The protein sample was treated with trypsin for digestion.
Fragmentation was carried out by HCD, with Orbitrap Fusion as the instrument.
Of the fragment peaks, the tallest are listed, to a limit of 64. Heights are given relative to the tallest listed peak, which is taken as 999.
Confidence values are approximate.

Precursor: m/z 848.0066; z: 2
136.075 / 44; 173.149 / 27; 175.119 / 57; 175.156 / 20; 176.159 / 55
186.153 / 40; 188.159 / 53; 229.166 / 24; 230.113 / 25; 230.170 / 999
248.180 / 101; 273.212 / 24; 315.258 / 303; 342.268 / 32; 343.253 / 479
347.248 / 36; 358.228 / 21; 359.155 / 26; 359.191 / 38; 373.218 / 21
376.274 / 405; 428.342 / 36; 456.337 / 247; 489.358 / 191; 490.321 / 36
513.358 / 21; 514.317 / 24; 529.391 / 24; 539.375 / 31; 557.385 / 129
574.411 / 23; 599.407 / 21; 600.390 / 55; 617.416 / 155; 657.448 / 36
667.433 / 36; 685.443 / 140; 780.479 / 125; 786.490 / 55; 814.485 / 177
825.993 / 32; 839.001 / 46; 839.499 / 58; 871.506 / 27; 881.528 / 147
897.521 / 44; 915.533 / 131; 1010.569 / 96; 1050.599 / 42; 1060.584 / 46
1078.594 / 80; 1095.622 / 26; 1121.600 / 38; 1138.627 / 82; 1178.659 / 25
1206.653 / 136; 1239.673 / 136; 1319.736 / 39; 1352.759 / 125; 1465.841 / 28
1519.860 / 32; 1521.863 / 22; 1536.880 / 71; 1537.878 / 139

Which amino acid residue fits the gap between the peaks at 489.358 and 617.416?
The gap comes to 128.058. The residue that fits is glutamine (Q), residue mass 128.059.

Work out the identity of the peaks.
230.17 tag ion, 343.25 b1, 376.27 y1, 315.26 a1, 456.34 b2, 489.36 y2, 814.49 b5, 617.42 y3, 881.53 y5, 685.44 b4, 1239.67 y8, 1206.65 b8, 915.53 b6, 557.39 b3, 1352.76 y9, 780.48 y4, 1010.57 y6, 1138.63 y7, 1078.59 b7, 839.50 precursor-17^2, 786.49 a5, 600.39 y3-17, 1060.58 b7-18, 839.00 precursor-18^2, 136.08 immonium Y, 897.52 b6-18, 1050.60 a7, 1319.74 b9, 1121.60 y7-17, 667.43 b4-18, 657.45 a4, 428.34 a2, 539.38 b3-18, 359.16 int TQE, 1178.66 a8, 230.11 int TQ, 529.39 a3, 599.41 y3-18

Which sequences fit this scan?
[TMT6plex]-ILTQETYQLK[TMT6plex] (high)